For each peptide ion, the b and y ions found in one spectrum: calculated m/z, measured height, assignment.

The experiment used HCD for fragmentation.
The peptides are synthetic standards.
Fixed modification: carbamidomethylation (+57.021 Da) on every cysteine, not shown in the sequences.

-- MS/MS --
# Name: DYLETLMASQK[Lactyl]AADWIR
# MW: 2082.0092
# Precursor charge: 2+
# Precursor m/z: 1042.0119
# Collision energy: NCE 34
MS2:
[175.119, 1000] "y(1)"; [279.098, 800] "b(2)"; [288.203, 373] "y(2)"; [392.182, 313] "b(3)"; [474.282, 947] "y(3)"
[521.224, 90] "b(4)"; [589.309, 284] "y(4)"; [609.317, 79] "y(10)++"; [622.272, 127] "b(5)"; [660.346, 285] "y(5)"
[731.380, 336] "y(12)++"; [731.383, 336] "y(6)"; [931.500, 214] "y(7)"; [1146.590, 790] "y(9)"; [1217.627, 953] "y(10)"
[1348.668, 722] "y(11)"; [1461.752, 291] "y(12)"; [1562.800, 165] "y(13)"

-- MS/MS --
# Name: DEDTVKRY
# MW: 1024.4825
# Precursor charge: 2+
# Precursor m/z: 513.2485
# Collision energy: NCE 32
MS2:
[182.081, 100] "y(1)"; [245.077, 600] "b(2)"; [333.700, 120] "y(5)++"; [338.182, 190] "y(2)"; [360.104, 250] "b(3)"
[391.214, 400] "y(6)++"; [422.712, 130] "b(7)++"; [455.735, 360] "y(7)++"; [461.151, 160] "b(4)"; [466.277, 520] "y(3)"
[565.346, 410] "y(4)"; [666.393, 580] "y(5)"; [781.420, 1000] "y(6)"

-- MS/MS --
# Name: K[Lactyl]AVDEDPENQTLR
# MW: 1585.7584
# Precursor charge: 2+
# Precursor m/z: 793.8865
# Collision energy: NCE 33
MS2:
[175.119, 349] "y(1)"; [272.160, 331] "b(2)"; [288.203, 76] "y(2)"; [371.229, 260] "b(3)"; [389.251, 54] "y(3)"
[486.256, 59] "b(4)"; [517.309, 52] "y(4)"; [631.352, 101] "y(5)"; [730.325, 45] "b(6)"; [857.448, 1000] "y(7)"
[972.474, 139] "y(8)"; [1101.517, 135] "y(9)"; [1216.544, 407] "y(10)"; [1315.612, 366] "y(11)"; [1386.650, 142] "y(12)"

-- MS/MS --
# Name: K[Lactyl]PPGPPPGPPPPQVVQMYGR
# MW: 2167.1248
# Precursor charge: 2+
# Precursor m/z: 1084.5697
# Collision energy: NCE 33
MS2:
[175.119, 284] "y(1)"; [298.176, 179] "b(2)"; [395.229, 190] "b(3)"; [452.250, 221] "b(4)"; [549.303, 195] "b(5)"
[587.805, 57] "y(10)++"; [646.356, 73] "b(6)"; [654.303, 57] "y(5)"; [684.858, 94] "y(12)++"; [753.371, 55] "y(6)"
[761.895, 65] "y(14)++"; [810.422, 539] "y(15)++"; [858.948, 451] "y(16)++"; [887.459, 51] "y(17)++"; [887.471, 51] "b(17)++"
[935.985, 166] "y(18)++"; [984.512, 1000] "y(19)++"; [1077.551, 56] "y(9)"; [1174.604, 184] "y(10)"; [1271.656, 254] "y(11)"
[1368.709, 311] "y(12)"; [1425.731, 136] "y(13)"; [1522.783, 412] "y(14)"; [1619.836, 343] "y(15)"; [1716.889, 190] "y(16)"
[1773.911, 120] "y(17)"; [1870.963, 260] "y(18)"